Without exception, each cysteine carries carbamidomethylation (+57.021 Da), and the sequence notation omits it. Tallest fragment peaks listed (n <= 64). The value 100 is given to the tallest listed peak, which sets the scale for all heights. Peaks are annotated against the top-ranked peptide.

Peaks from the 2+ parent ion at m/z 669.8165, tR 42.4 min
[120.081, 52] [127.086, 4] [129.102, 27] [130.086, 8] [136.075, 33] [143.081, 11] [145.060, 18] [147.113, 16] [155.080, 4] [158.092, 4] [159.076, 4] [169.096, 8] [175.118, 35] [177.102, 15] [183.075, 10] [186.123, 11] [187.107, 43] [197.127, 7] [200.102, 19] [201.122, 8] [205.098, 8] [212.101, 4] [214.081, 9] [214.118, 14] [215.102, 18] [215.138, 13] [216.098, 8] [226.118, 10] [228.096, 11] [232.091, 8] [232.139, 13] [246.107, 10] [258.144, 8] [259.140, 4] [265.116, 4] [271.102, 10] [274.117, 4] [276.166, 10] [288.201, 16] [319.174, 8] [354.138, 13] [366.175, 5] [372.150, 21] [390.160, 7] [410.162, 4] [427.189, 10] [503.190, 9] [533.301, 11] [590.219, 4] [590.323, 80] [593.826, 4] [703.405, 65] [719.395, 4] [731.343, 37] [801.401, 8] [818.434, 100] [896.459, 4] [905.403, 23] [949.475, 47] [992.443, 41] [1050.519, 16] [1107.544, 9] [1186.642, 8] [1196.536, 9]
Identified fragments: y1 at 175.118 | y2 at 276.166 | y5 at 533.301 | y6 at 590.323 | y7 at 703.405 | y8 at 818.434 | y9 at 949.475 | y10 at 1050.519 | y11 at 1107.544 | b2 at 145.060 | b3 at 232.091 | b5 at 390.160 | y1-17 at 158.092 | y2-17 at 259.140 | y8-17 at 801.401 | b3-18 at 214.081 | b4-18 at 271.102 | b5-18 at 372.150 | b6-18 at 503.190 | int(GT) at 159.076 | int(LT-18) at 197.127 | int(SL) at 201.122 | int(LT) at 215.138 | int(SGT-18) at 228.096 | int(SGT) at 246.107 | int(GSL) at 258.144
Peptide call: SGSGTMN(+0.98)LGGSLTR
Posterior probability: 0.99
PTMs: deamidation on N7
Formula: C52H91N17O22S
Precursor mass error: -4.5 ppm
Share of listed intensity explained: 50%
Protein: F-actin-capping protein subunit beta (Capzb, P47757)
Protein's organism: Mus musculus
Order not shown by the fragments: S1-G2, G10-L12

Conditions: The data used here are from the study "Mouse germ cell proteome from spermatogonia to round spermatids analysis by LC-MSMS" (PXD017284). In terms of species, the sample is from Mus musculus. Sample conditions: material: male germ cells; fraction: fraction 2. The proteins had been digested by trypsin. Which instrument and fragmentation? Q Exactive HF and HCD.